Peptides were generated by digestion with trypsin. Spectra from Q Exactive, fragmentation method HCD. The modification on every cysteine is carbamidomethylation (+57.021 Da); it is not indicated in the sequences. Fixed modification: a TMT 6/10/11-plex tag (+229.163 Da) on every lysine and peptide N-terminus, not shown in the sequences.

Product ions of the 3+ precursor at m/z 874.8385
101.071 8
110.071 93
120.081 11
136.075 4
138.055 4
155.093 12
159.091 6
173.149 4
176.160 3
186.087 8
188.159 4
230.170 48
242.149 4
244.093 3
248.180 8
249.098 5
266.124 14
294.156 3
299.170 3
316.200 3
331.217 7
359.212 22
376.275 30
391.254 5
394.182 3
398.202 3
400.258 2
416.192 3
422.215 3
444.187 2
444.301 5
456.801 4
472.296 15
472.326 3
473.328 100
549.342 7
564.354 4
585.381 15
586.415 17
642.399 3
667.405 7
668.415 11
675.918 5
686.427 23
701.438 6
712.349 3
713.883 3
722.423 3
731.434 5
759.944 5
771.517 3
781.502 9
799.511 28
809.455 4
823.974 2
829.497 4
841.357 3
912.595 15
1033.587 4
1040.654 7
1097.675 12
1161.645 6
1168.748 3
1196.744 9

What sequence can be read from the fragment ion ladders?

Precursor neutral mass is 2621.494 Da (m/z 874.8385, charge state 3+).

y ladder from the C-terminus, baseline water + proton = 19.018:
y1 376.275: +357.257 = K(+229.16)
y2 473.328: +97.053 = P
y3 586.415: +113.087 = L/I
y4 701.438: +115.023 = D
y5 829.497: +128.059 = Q
y7 1033.587: +204.090 = a gap consistent with F + G
y ion 1161.645: +128.058 = a gap consistent with Q, or A + G
Taking the last y ion from MH+ leaves 1460.86 = a stretch of undetermined residues

b-ion series, N-terminus onward, starting at 1.007 (a proton):
b1 359.212: +358.205 = E with the terminal +229.16
b2 472.296: +113.084 = L/I
b3 585.381: +113.085 = L/I
b4 686.427: +101.046 = T
b5 799.511: +113.084 = L/I
b6 912.595: +113.084 = L/I
b7 1040.654: +128.059 = Q
b8 1097.675: +57.021 = G
b9 1196.744: +99.069 = V

Given the precursor mass, the b ion at 1196.744 and the y ion at 1161.645 break bonds that are 265.12 apart: a gap consistent with H + Q

Combined: ELLTLLQGV<gap 265.12><gap 128.058><gap 204.090>QDLPK. These steps give only the mass of each gap. Each L may be isoleucine.

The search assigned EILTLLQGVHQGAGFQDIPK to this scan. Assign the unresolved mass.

HQ weighs 265.117, for the gap of 265.12.
GA weighs 128.059, for the gap of 128.058.
GF weighs 204.090, for the gap of 204.090.
Calculated mass 2621.495 Da; observed 2621.494 Da.

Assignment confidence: almost certain
Assigned peaks:
y2: 473.328
imm(H): 110.071
cleaved tag: 230.170
y1: 376.275
b5: 799.511
b4: 686.427
b1: 359.212
y3: 586.415
b3: 585.381
b2: 472.296
b6: 912.595
int. HQ: 266.124
b8: 1097.675
imm(F): 120.081
b4-H2O: 668.415
b9: 1196.744
b5-H2O: 781.502
imm(Q): 101.071
int. QG: 186.087
a1: 331.217
b10^2+: 667.405
b7: 1040.654
y9: 1161.645
y4: 701.438
b11^2+: 731.434
b12^2+: 759.944
a2: 444.301
int. LQ: 242.149
y5: 829.497
y7: 1033.587
int. QD: 244.093
b11-H2O^2+: 722.423
y11^2+: 713.883
a9: 1168.748
a5: 771.517
int. LQG: 299.170
int. HQGA: 394.182
int. GVH: 294.156
int. QGVH: 422.215
b14^2+: 823.974